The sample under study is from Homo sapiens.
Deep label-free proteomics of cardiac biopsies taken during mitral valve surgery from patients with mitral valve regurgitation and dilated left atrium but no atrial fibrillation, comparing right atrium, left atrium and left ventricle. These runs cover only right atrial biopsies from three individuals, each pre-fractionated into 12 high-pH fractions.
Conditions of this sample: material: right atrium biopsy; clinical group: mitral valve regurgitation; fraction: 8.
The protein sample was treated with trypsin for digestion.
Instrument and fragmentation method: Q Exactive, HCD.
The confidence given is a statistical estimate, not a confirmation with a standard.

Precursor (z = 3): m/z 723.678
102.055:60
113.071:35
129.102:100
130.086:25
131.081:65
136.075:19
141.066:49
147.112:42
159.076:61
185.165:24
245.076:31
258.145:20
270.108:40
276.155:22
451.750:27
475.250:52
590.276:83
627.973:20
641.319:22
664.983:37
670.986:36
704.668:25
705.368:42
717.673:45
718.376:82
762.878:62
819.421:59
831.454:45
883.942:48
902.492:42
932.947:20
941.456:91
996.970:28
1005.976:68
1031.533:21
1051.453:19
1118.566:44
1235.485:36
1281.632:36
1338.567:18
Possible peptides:
  GTEDELDKYSEALKDAQEK - very high
Formula: C91H145N23O38
Matched intensity: 92%
Backbone bonds with an ion: 17 of 18
Observed mass: 2168.012 Da
Fragment annotation: y(1) 147.112 | y(2) 276.155 | y(4) 475.250 | y(5) 590.276 | y(6) 718.376 | y(7) 831.454 | y(8) 902.492 | y(8)^2+ 451.750 | y(9) 1031.533 | y(10) 1118.566 | y(11) 1281.632 | y(11)^2+ 641.319 | y(12)^2+ 705.368 | y(13)^2+ 762.878 | y(14)^2+ 819.421 | y(15)^2+ 883.942 | y(16)^2+ 941.456 | y(16)^3+ 627.973 | y(17)^2+ 1005.976 | y(17)^3+ 670.986 | y(18)^3+ 704.668 | b(2) 159.076 | b(9) 1051.453 | b(12) 1338.567 | y(1)-H2O 129.102 | y(1)-NH3 130.086 | y(2)-H2O 258.145 | y(16)-NH3^2+ 932.947 | y(17)-H2O^2+ 996.970 | b(2)-H2O 141.066 | b(3)-H2O 270.108 | a(2) 131.081 | parent-H2O^3+ 717.673 | int. ED 245.076 | imm E 102.055 | imm Y 136.075